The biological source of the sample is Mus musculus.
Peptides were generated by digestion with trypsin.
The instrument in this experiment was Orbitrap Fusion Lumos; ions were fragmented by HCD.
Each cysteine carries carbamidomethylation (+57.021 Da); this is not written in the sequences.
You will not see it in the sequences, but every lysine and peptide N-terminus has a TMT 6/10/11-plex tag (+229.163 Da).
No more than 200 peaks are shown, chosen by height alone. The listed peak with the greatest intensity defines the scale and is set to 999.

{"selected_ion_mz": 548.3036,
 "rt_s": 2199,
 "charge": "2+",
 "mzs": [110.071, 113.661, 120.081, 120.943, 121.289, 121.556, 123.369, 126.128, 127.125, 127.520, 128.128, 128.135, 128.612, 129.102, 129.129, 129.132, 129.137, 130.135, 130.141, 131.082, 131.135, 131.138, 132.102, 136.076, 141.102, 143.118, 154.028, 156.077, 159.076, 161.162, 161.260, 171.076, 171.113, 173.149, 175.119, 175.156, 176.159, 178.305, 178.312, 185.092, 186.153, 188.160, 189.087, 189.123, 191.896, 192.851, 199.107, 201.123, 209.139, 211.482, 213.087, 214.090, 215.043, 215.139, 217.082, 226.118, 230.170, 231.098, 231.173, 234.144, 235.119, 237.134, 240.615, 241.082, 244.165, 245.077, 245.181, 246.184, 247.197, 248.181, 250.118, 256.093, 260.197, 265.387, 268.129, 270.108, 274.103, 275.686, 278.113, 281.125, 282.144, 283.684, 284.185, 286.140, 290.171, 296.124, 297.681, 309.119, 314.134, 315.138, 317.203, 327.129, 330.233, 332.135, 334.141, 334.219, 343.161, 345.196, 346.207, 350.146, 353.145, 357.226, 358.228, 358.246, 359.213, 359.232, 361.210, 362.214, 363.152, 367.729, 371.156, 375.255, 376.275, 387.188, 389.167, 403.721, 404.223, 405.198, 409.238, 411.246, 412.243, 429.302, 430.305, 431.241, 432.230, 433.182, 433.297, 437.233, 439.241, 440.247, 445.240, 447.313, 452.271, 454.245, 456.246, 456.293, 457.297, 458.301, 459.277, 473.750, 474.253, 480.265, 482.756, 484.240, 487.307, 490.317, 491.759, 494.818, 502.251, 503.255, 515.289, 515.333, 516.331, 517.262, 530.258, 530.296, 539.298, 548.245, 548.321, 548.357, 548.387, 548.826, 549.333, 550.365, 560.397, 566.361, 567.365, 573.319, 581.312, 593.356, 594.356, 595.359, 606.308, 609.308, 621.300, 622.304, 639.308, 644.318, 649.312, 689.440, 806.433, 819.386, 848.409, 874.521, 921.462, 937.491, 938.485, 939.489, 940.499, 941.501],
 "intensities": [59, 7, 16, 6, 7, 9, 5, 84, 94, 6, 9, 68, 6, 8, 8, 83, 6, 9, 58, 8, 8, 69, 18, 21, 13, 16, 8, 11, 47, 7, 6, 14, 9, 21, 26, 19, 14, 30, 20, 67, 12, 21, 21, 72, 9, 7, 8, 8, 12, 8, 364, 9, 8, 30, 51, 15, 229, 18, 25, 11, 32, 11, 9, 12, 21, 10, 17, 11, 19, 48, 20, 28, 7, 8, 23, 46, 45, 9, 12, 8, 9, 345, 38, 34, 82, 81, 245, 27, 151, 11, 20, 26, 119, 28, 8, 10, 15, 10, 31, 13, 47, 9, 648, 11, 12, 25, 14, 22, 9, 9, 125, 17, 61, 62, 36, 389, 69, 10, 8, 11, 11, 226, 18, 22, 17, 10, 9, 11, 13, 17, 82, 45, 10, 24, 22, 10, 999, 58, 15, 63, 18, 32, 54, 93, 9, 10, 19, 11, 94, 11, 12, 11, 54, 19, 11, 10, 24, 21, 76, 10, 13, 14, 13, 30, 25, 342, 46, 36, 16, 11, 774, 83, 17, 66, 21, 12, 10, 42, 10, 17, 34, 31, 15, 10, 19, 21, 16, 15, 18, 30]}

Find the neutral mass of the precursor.
That works out to 1094.593 Da: (m/z − 1.00728) × 2.

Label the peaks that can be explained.
110.071 = immonium H | 126.128 = reporter ion | 127.125 = reporter ion | 128.128 = reporter ion | 128.135 = reporter ion | 129.129 = reporter ion | 129.132 = reporter ion | 129.137 = reporter ion | 130.135 = reporter ion | 130.141 = reporter ion | 131.082 = int. TG-28 | 131.135 = reporter ion | 131.138 = reporter ion | 132.102 = y1 | 159.076 = int. TG | 171.113 = y2-18 | 185.092 = int. PD-28 | 189.087 = int. DT-28 | 189.123 = y2 | 209.139 = int. VH-28 | 213.087 = int. PD | 214.090 = int. PD iso1 | 217.082 = int. DT | 230.170 = tag ion | 231.173 = tag ion iso1 | 235.119 = int. HP | 237.134 = int. VH | 256.093 = int. DTG-18 | 274.103 = int. DTG | 290.171 = y3 | 296.124 = int. PDT-18 | 314.134 = int. PDT | 315.138 = int. PDT iso1 | 330.233 = a1 | 346.207 = b4^2 | 350.146 = int. HPD | 358.228 = b1 | 359.232 = b1 iso1 | 371.156 = int. PDTG | 387.188 = y4-18 | 403.721 = b5^2 | 404.223 = b5^2 iso1 | 405.198 = y4 | 429.302 = a2 | 430.305 = a2 iso1 | 445.240 = b6-18^2 | 454.245 = b6^2 | 457.297 = b2 | 458.301 = b2 iso1 | 473.750 = b7-18^2 | 474.253 = b7-18^2 iso1 | 482.756 = b7^2 | 484.240 = y5-18 | 502.251 = y5 | 503.255 = y5 iso1 | 539.298 = precursor-18^2 | 566.361 = a3 | 567.365 = a3 iso1 | 594.356 = b3 | 595.359 = b3 iso1 | 621.300 = y6-18 | 622.304 = y6-18 iso1 | 639.308 = y6 | 806.433 = b5

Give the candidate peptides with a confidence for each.
QVHPDTGI, probability 99%

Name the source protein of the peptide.
H2B.U histone 2 (H2bu2, Q9D2U9), residues 48 to 55 (other genes whose proteins hold it: 15).

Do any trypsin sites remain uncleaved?
None present.

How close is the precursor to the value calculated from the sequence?
Taking 548.3034 as the calculated m/z, the error equals +0.3 ppm.